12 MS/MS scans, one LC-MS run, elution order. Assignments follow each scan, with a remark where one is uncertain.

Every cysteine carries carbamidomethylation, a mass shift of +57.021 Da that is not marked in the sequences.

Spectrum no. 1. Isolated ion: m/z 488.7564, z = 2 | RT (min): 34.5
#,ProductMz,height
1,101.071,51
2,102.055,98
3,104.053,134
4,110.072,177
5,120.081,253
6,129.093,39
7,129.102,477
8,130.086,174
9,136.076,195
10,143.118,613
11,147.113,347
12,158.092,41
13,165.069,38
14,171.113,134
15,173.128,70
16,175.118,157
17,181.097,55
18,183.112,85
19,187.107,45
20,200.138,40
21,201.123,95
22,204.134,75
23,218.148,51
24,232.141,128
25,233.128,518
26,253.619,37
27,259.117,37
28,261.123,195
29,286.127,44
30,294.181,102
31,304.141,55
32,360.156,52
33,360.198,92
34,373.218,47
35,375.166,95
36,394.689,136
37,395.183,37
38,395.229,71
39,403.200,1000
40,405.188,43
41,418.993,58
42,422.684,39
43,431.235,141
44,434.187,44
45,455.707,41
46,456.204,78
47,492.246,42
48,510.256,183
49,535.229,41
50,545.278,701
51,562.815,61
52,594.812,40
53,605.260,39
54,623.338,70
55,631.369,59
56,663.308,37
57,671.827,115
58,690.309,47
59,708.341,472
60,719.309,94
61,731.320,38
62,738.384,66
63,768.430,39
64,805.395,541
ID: GLPYNAGQR as its M+1 isotope (confidence 99%)
Peaks accounted for: y1 (175.12) | y3 (360.20) | y6 (708.34) | y7 (805.40) | y7^2 (403.20) | b2 (171.11) | y1-17 (158.09) | y7-17^2 (394.69) | a2 (143.12) | PY-28 internal (233.13) | PY internal (261.12) | PYN internal (375.17) | immonium Q (101.07) | immonium Y (136.08)

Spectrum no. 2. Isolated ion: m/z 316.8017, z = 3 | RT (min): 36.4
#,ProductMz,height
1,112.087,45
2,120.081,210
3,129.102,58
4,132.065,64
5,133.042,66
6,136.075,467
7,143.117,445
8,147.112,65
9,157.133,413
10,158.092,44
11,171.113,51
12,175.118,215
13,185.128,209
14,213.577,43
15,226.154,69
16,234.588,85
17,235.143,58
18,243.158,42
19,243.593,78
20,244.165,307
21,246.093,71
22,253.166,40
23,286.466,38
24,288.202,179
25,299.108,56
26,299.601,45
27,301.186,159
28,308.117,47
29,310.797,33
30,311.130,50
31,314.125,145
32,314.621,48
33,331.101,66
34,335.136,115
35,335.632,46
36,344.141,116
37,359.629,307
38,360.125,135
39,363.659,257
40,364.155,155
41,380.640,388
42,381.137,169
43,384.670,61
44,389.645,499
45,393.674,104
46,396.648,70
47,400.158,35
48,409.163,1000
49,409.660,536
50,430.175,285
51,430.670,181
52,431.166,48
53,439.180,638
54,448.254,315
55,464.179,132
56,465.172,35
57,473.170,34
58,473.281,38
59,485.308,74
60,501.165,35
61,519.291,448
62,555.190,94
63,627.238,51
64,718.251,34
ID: AVYECLR with a calcium ion in place of two protons (+37.947 Da) (unlocalised) (confidence 90%)
Peaks accounted for: y1 (175.12) | y2 (288.20) | y4^2 (308.12) | y5^2 (389.65) | y6^2 (439.18) | b2 (171.11) | b4 (501.17) | y1-17 (158.09) | y4-18^2 (299.11) | y4-17^2 (299.60) | y5-18^2 (380.64) | y6-18^2 (430.18) | y6-17^2 (430.67) | a2 (143.12) | a4 (473.17) | p-18^3 (310.80) | p-17^3 (311.13) | immonium R-17 (112.09) | immonium C(cam) (133.04) | immonium Y (136.08)

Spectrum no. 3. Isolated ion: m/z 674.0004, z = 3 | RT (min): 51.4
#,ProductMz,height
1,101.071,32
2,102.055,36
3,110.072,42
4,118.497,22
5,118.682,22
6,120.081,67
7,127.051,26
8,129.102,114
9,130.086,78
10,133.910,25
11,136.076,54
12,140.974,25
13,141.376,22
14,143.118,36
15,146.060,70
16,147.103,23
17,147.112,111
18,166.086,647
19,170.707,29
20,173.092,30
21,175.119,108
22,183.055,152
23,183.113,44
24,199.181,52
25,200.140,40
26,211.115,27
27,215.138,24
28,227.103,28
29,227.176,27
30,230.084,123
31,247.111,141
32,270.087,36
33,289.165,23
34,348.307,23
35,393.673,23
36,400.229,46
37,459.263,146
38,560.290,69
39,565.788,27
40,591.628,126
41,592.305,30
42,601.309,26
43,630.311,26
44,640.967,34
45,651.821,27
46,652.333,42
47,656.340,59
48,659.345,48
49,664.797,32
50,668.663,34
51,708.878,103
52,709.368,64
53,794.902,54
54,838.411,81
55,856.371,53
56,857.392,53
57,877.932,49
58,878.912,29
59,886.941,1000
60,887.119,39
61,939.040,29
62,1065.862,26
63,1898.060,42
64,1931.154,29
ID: VM[Oxidation]PSGDVGVEDTRPSLSTR as its M+1 isotope (confidence 90%)
Peaks accounted for: y1 (175.12) | y8^2 (459.26) | y12^2 (659.35) | y13^2 (708.88) | y15^2 (794.90) | y16^2 (838.41) | y17^2 (886.94) | y17^3 (591.63) | b2 (247.11) | y7-17^2 (400.23) | y17-18^2 (877.93) | b2-64 (183.11) | p-64^3 (652.33) | immonium E (102.06)

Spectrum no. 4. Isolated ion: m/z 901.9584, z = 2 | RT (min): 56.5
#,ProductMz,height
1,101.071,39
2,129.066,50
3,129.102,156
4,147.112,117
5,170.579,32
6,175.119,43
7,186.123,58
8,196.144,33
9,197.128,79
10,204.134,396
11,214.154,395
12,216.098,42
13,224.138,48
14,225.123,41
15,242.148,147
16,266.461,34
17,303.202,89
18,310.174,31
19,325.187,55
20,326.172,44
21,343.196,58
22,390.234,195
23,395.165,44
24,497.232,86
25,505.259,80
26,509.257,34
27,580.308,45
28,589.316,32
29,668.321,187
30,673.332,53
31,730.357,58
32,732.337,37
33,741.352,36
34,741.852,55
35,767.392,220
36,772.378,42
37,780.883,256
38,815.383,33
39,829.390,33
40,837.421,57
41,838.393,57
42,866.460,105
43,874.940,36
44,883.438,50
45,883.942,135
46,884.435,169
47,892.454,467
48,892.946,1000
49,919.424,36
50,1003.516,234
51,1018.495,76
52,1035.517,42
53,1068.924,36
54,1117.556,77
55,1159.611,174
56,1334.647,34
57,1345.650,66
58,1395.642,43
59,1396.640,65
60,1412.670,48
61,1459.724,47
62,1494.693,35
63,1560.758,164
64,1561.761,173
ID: QITNGEGVHVVYDSVGK as its M+1 isotope (confidence 99%)
Peaks accounted for: y1 (147.11) | y2 (204.13) | y3 (303.20) | y4 (390.23) | y5 (505.26) | y6 (668.32) | y7 (767.39) | y8 (866.46) | y9 (1003.52) | y11 (1159.61) | y11^2 (580.31) | y13^2 (673.33) | y14 (1459.72) | y14^2 (730.36) | y15 (1560.76) | y15^2 (780.88) | y16^2 (837.42) | b2 (242.15) | b3 (343.20) | b10 (1035.52) | b13 (1412.67) | y1-18 (129.10) | y2-18 (186.12) | y15-17^2 (772.38) | b2-18 (224.14) | b2-17 (225.12) | b3-18 (325.19) | b3-17 (326.17) | b5-17 (497.23) | b9-17 (919.42) | b10-17 (1018.50) | b10-18^2 (509.26) | b11-17 (1117.56) | b13-17 (1395.64) | b14-18^2 (741.35) | b14-17^2 (741.85) | a1 (101.07) | a2 (214.15) | p-18^2 (892.45) | p-17^2 (892.95) | TN internal (216.10) | b13-17 M+1 (1396.64) | y15 M+1 (1561.76)

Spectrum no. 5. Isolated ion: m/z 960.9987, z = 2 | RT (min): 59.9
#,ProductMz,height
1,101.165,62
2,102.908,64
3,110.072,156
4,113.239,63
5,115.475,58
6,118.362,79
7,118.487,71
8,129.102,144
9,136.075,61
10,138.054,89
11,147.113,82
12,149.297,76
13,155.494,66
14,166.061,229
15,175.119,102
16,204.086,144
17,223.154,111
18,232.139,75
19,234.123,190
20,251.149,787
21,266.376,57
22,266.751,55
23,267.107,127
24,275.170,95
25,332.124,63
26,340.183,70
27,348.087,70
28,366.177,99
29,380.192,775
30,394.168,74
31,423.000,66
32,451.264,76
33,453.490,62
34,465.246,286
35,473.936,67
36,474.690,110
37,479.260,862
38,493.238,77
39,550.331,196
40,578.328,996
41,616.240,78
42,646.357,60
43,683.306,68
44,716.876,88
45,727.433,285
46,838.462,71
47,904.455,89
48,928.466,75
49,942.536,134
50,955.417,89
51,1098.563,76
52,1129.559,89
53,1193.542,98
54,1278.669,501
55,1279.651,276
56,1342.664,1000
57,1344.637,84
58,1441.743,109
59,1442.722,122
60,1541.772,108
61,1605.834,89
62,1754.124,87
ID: IHEVVPM[Oxidation]DQQPELLQK as its M+1 isotope (confidence 98%)
Peaks accounted for: y1 (147.11) | y2 (275.17) | y6 (727.43) | y11 (1342.66) | y12 (1441.74) | b2 (251.15) | b3 (380.19) | b4 (479.26) | b5 (578.33) | y1-18 (129.10) | y7-17 (838.46) | y11-64 (1278.67) | y14-64 (1605.83) | b10-64 (1129.56) | a2 (223.15) | a4 (451.26) | a5 (550.33) | HE internal (267.11) | PEL internal (340.18) | HEV internal (366.18) | HEVV internal (465.25) | PM[Oxidation]DQQ internal (616.24) | immonium H (110.07)

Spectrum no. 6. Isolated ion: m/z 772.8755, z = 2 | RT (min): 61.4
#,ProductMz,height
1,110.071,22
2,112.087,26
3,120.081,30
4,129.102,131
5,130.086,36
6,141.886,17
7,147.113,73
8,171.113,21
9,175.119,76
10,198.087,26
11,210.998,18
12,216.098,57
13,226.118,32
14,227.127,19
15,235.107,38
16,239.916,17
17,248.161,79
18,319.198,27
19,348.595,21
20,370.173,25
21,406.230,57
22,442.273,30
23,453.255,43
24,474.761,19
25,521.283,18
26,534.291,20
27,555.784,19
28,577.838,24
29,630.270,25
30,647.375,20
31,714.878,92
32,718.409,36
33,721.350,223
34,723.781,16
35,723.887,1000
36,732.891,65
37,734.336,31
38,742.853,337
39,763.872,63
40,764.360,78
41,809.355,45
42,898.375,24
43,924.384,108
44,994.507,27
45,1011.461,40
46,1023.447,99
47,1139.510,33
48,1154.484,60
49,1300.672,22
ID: RLNS[Phospho]FEALQSATK (confidence 95%)
Peaks accounted for: y1 (147.11) | y2 (248.16) | y3 (319.20) | y4 (406.23) | y5 (534.29) | y6 (647.38) | y7 (718.41) | y9 (994.51) | b7 (898.38) | b8 (1011.46) | b9 (1139.51) | y1-18 (129.10) | y1-17 (130.09) | b4-98 (453.26) | b9-98^2 (521.28) | b12-98 (1300.67) | p-98^2 (723.89) | p-18^2 (763.87) | p-17^2 (764.36) | QS-18 internal (198.09) | QS internal (216.10) | immonium R-17 (112.09) | immonium F (120.08)

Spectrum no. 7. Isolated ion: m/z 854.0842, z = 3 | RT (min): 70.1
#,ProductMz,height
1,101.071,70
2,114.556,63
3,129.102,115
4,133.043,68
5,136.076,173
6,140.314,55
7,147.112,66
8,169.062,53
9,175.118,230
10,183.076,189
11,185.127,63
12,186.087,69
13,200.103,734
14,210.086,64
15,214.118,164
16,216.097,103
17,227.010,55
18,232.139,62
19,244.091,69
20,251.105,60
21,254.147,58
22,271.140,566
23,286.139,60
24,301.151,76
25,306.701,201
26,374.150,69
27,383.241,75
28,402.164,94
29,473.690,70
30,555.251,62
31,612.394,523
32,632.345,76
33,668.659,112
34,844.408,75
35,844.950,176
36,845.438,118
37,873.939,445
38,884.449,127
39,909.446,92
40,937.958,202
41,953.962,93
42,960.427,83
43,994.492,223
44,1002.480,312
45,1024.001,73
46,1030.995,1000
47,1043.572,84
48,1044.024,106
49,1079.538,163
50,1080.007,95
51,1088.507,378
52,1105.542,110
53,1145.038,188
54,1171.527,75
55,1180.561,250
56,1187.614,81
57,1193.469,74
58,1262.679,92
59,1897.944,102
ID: AQALDGPCPSGQDGYLTTDPALRR as its M+1 isotope (confidence 90%)
Peaks accounted for: y1 (175.12) | y5 (612.39) | y5^2 (306.70) | y11 (1262.68) | y16^2 (873.94) | y17^2 (953.96) | y18^2 (1002.48) | y19^2 (1031.00) | y20^2 (1088.51) | y21^2 (1145.04) | y22^2 (1180.56) | b2 (200.10) | b3 (271.14) | b2-17 (183.08) | AL internal (185.13) | GQ internal (186.09) | QD-28 internal (216.10) | QD internal (244.09) | LDG internal (286.14) | immonium Q (101.07) | immonium C(cam) (133.04) | immonium Y (136.08)

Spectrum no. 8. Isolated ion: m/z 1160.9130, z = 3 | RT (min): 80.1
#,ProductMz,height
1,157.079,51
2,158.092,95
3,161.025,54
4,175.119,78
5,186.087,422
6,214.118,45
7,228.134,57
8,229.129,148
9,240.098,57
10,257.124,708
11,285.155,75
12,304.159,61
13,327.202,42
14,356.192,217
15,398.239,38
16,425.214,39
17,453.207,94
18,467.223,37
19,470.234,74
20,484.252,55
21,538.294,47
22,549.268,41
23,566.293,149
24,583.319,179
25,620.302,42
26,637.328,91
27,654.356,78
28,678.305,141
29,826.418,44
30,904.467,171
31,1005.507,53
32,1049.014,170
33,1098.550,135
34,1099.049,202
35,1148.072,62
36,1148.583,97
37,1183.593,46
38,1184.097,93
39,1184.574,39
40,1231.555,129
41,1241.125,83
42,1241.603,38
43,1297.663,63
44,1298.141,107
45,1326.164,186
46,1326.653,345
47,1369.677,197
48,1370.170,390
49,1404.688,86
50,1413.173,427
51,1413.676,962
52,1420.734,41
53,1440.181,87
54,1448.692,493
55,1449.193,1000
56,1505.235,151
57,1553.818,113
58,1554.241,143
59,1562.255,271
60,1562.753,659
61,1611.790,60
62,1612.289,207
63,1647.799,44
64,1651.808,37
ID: NAAVNLASSGNN[Deamidated]AVVSSDRPPLLPLNNDASSEER as its M+1 isotope (confidence 45%) / NAAVNLASSGNNAVVSSDRPPLLPLNNDASSEER as its M+2 isotope (confidence 35%) / NAAVNLASSGN[Deamidated]NAVVSSDRPPLLPLNNDASSEER as its M+1 isotope (confidence 5%)
Either deamidation, or the instrument picked a heavier isotope.
Peaks accounted for for the leading candidate: y1 (175.12) | y2 (304.16) | y6 (678.31) | y11 (1231.56) | y15 (1651.81) | y15^2 (826.42) | y16^2 (904.47) | y18^2 (1005.51) | y19^2 (1049.01) | y20^2 (1098.55) | y21^2 (1148.07) | y22^2 (1183.59) | y23^2 (1241.13) | y24^2 (1298.14) | y25^2 (1326.65) | y26^2 (1370.17) | y27^2 (1413.68) | y28^2 (1449.19) | y30^2 (1562.75) | y31^2 (1612.29) | y32^2 (1647.80) | b2 (186.09) | b3 (257.12) | b4 (356.19) | b5 (470.23) | b6 (583.32) | b7 (654.36) | y27-18^2 (1404.69) | y28-18^2 (1440.18) | y30-17^2 (1554.24) | b3-17 (240.10) | b5-17 (453.21) | b6-17 (566.29) | b7-17 (637.33) | a2 (158.09) | a3 (229.13) | VN internal (214.12) | NL internal (228.13) | AVN internal (285.16) | VNL internal (327.20) | AVNL internal (398.24) | y20^2 M+1 (1099.05) | y21^2 M+1 (1148.58) | y22^2 M+1 (1184.10)

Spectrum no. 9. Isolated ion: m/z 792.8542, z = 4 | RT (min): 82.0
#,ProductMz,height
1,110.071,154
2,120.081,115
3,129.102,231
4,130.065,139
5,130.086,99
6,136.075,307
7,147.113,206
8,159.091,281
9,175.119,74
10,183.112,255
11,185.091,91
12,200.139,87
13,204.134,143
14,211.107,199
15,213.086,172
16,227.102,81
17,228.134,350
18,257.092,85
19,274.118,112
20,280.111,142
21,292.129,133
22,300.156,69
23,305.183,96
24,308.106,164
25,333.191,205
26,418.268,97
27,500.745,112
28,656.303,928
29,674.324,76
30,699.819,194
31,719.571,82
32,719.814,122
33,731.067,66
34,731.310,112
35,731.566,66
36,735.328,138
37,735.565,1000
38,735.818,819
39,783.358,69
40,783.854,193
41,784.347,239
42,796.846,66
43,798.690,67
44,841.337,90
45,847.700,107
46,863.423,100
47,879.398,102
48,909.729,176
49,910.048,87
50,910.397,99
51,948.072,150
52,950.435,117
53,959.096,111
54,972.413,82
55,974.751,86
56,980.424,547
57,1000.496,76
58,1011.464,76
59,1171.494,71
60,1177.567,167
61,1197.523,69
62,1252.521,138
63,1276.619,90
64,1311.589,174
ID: LNPDWM[Oxidation]DEQTAEKEDEAFHQAMDLTGK as its M+3 isotope (confidence 65%) / LNPDW[Oxidation]MDEQTAEKEDEAFHQAMDLTGK as its M+3 isotope (confidence 20%)
The peaks do not settle the modification site.
Peaks accounted for for the leading candidate: y1 (147.11) | y2 (204.13) | y3 (305.18) | y4 (418.27) | y8 (863.42) | y9 (1000.50) | y9^2 (500.75) | y12^2 (674.32) | b2 (228.13) | y1-18 (129.10) | y1-17 (130.09) | b2-17 (211.11) | a2 (200.14) | immonium H (110.07) | immonium F (120.08) | immonium W (159.09)

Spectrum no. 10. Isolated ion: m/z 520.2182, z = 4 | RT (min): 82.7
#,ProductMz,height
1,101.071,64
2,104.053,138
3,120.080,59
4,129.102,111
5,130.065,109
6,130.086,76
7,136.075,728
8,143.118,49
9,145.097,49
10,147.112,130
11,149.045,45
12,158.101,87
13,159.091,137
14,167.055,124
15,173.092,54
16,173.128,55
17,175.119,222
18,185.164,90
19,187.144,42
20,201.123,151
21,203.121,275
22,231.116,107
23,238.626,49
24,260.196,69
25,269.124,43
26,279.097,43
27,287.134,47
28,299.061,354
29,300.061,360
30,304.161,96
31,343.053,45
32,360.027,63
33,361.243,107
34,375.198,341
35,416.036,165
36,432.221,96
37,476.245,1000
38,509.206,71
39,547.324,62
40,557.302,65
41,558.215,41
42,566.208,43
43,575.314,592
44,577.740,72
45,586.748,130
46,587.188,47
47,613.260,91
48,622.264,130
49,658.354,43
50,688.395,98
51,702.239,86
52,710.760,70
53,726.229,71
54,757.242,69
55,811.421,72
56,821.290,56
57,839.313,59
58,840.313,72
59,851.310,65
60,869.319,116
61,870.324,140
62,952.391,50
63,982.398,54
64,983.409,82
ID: MVYDYYASGAEDQWTLK and a calcium ion in place of two protons (+37.947 Da), position not fixed by the fragments (confidence 90%)
Peaks accounted for: y1 (147.11) | y2 (260.20) | y3 (361.24) | y4 (547.32) | y10^2 (586.75) | y11^2 (622.26) | b2 (231.12) | b4 (509.21) | y1-18 (129.10) | y1-17 (130.09) | y5-17 (658.35) | y10-18^2 (577.74) | y11-18^2 (613.26) | a2 (203.12) | ASGA internal (287.13) | immonium Q (101.07) | immonium M (104.05) | immonium Y (136.08) | immonium W (159.09)

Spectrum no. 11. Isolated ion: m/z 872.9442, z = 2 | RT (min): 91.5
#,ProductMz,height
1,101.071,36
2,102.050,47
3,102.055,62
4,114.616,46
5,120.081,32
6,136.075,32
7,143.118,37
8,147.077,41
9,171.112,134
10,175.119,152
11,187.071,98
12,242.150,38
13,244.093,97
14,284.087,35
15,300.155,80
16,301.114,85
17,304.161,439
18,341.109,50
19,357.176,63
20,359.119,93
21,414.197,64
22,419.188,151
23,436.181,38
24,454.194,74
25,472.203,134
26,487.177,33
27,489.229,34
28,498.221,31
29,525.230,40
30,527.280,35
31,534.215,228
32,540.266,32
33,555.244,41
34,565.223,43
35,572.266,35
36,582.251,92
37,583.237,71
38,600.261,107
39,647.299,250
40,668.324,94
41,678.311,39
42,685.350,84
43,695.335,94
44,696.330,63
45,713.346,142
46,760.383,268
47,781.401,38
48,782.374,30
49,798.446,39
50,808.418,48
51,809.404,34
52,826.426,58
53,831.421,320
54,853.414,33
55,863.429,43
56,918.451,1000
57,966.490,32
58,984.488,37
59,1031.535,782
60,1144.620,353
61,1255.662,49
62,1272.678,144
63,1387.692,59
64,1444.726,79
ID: LGEGDQLLSALIDDER as its M+1 isotope (confidence 99%)
Peaks accounted for: y1 (175.12) | y2 (304.16) | y3 (419.19) | y4 (534.22) | y5 (647.30) | y6 (760.38) | y7 (831.42) | y8 (918.45) | y9 (1031.54) | y10 (1144.62) | y11 (1272.68) | y12 (1387.69) | y13 (1444.73) | b2 (171.11) | b3 (300.16) | b4 (357.18) | b5 (472.20) | b6 (600.26) | b7 (713.35) | b8 (826.43) | y11-17 (1255.66) | y12-18^2 (685.35) | b5-18 (454.19) | b6-18 (582.25) | b6-17 (583.24) | b7-18 (695.34) | b8-18 (808.42) | b8-17 (809.40) | b10-18 (966.49) | a2 (143.12) | a6 (572.27) | p-18^2 (863.43) | GE internal (187.07) | QL internal (242.15) | DQ internal (244.09) | GDQ internal (301.11) | GEGD internal (359.12) | GDQL internal (414.20) | immonium Q (101.07) | immonium E (102.06)

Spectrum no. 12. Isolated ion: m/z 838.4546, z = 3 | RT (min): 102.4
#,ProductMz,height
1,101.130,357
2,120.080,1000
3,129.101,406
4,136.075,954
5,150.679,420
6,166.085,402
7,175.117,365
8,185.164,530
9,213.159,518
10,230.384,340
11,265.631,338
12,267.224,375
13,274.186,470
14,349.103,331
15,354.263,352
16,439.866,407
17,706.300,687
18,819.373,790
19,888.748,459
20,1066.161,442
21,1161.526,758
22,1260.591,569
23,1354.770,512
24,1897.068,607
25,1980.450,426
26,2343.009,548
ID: VLLLAALAEGTTVVDNLLDSDDVR as its M+1 isotope (confidence 90%)
Peaks accounted for: y1 (175.12) | y2 (274.19) | y6 (706.30) | y7 (819.37) | y10 (1161.53) | y11 (1260.59) | b2 (213.16) | a2 (185.16)

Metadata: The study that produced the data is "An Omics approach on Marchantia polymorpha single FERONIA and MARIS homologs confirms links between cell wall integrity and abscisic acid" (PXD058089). Source species: Marchantia polymorpha. The sample: run type: fraction series; material: thallus with rhizoids; pooled conditions: Tak-1, Tak-2, Mpfer-1, Mpmri-1; extract: strong cation exchange fractionation; fraction: SCX fraction 7. Enzyme used for proteolysis: trypsin. Spectra were acquired by HCD fragmentation; the instrument was Q Exactive Plus.